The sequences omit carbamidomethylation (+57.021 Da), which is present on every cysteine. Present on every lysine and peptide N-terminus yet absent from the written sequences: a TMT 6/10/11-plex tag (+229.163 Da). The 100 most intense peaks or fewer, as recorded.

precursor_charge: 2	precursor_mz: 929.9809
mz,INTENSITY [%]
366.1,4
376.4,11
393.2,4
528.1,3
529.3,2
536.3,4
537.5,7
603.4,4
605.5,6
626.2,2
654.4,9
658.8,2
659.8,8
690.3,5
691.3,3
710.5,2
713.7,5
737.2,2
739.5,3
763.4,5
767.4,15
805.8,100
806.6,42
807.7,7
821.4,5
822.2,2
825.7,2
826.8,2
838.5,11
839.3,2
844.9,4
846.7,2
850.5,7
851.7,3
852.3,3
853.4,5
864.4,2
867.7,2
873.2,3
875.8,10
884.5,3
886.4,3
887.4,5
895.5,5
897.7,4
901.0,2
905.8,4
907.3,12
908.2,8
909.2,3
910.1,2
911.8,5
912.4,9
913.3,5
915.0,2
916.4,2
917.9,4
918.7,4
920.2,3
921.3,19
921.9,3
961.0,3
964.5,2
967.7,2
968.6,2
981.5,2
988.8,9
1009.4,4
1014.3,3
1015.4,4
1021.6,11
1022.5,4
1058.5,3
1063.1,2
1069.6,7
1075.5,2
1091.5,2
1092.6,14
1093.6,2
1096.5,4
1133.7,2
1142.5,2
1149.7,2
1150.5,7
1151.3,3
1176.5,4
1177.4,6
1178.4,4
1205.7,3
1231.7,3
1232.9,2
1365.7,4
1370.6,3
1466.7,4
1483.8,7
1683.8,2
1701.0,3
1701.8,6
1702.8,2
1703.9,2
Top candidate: YTCIAGNSCNIK
Certainty: 99%
Mods: only the fixed ones
Share of listed intensity explained: 26%
Cleavages seen: 11 of 11
Source protein: Inactive tyrosine-protein kinase 7 (PTK7, Q13308)
Observed mass: 1857.947 Da
Peak labels:
- y1, 376.4
- b1, 393.2
- y3, 603.4
- b3, 654.4
- a4, 739.5
- y4, 763.4
- b4, 767.4
- b5, 838.5
- b5 13C, 839.3
- y5, 850.5
- b6, 895.5
- parent-H2O++, 921.3
- y6, 964.5
- y7, 1021.6
- y7 13C, 1022.5
- y8-NH3, 1075.5
- y8, 1092.6
- y8 13C, 1093.6
- b8, 1096.5
- y9, 1205.7
- y10, 1365.7
- b10, 1370.6
- b11, 1483.8

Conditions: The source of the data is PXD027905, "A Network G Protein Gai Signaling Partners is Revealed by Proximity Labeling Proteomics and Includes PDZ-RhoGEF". The sample was prepared from Homo sapiens. Protease: trypsin. Fragmentation: CID; instrument: Orbitrap Fusion. Fragment m/z values are accurate only to about 0.5.